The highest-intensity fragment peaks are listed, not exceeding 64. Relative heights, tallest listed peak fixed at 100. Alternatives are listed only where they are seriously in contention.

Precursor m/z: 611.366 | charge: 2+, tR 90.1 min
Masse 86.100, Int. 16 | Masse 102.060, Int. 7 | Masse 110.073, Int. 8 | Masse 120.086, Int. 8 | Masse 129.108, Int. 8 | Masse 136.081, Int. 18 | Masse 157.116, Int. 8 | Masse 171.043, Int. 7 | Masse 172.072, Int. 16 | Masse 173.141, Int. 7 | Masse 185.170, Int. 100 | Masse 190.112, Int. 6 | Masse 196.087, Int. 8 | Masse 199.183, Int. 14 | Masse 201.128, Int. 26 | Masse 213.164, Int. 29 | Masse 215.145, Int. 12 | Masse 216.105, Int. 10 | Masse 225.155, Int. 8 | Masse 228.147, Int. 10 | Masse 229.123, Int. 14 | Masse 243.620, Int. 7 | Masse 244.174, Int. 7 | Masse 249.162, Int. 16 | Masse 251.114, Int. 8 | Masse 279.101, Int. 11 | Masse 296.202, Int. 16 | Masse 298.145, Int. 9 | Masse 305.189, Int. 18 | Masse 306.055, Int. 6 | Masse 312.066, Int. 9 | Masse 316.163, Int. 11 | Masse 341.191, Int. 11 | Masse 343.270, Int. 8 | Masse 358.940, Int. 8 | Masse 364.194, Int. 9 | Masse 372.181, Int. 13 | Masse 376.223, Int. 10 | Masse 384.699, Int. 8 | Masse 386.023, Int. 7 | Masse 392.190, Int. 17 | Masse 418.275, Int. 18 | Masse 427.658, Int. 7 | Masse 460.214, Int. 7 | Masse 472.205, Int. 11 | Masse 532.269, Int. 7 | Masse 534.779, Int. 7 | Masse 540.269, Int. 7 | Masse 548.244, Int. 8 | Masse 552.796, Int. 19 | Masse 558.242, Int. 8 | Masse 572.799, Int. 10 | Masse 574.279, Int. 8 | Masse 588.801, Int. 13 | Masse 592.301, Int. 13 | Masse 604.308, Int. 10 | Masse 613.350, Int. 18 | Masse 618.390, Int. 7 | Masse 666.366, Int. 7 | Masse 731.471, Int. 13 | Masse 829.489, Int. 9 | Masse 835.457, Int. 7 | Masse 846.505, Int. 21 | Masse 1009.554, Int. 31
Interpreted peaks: a2 = 185.170; y9 = 1009.554; b2 = 213.164; y2-17 = 201.128; y8 = 846.505; y4 = 418.275; y3 = 305.189; IYD internal = 392.190; Imm-L/I = 86.100; y7 = 731.471; b3 = 376.223; y8-17 = 829.489; y6 = 618.390
Sequences that fit:
1. VIYDLSLLSAK, probability 99%
Chemical formula: C57H96N12O17
Calculated mass: 1220.7016 Da
Matched intensity: 39%
Backbone bonds with an ion: 6 of 10
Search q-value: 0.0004
Observed mass: 1220.717 Da
Stretches of unproven order: V1-I2, S6-L7, S9-K11

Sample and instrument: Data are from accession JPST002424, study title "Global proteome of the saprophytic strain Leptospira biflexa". The study catalogues the global proteome of the saprophytic spirochete Leptospira biflexa serovar Patoc strain Patoc 1 (Paris). It compares the proteome with that of pathogenic Leptospira interrogans by orthology analysis. The runs are gel sections of SDS-PAGE lanes of L. biflexa protein samples. The proteins underwent trypsin digestion. Acquired on Q Exactive.